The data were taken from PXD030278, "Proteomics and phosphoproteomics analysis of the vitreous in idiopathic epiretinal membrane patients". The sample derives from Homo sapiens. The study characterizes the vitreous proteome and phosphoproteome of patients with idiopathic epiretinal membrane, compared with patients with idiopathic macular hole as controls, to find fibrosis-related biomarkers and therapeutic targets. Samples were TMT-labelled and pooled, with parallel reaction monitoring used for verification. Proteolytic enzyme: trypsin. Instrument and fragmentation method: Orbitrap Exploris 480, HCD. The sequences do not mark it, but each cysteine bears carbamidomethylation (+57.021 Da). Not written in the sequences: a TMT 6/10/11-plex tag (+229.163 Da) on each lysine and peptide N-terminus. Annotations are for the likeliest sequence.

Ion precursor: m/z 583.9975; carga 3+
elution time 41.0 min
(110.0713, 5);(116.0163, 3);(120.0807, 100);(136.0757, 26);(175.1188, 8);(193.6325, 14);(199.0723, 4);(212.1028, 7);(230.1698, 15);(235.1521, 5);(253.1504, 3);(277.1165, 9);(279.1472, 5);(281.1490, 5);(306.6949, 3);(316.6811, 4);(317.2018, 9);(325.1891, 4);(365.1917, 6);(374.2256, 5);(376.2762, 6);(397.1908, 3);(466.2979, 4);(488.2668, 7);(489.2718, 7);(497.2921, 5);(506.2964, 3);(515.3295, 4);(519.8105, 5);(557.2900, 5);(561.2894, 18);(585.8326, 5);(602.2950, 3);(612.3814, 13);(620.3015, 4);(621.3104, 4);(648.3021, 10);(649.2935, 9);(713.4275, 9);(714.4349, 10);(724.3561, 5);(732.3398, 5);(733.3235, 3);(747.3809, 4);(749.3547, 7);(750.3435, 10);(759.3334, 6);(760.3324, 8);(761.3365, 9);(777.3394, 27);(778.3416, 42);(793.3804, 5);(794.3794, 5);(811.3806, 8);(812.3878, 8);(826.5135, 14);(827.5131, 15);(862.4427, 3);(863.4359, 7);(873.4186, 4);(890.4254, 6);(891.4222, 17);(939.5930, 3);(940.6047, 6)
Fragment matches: 136.0757 is Y immonium, 175.1188 is y1, 230.1698 is intact tag, 306.6949 is y5^2, 317.2018 is b1, 325.1891 is PNI internal, 497.2921 is b3-64, 515.3295 is y4, 561.2894 is b3, 612.3814 is y5, 713.4275 is y6, 724.3561 is b4, 793.3804 is b5-18, 811.3806 is b5, 826.5135 is y7, 939.5930 is y8
Candidate: SPM[Oxidation]YSIITPNILR (confidence 80%); or SP[Oxidation]MYSIITPNILR (confidence 15%)
Protein's organism: Homo sapiens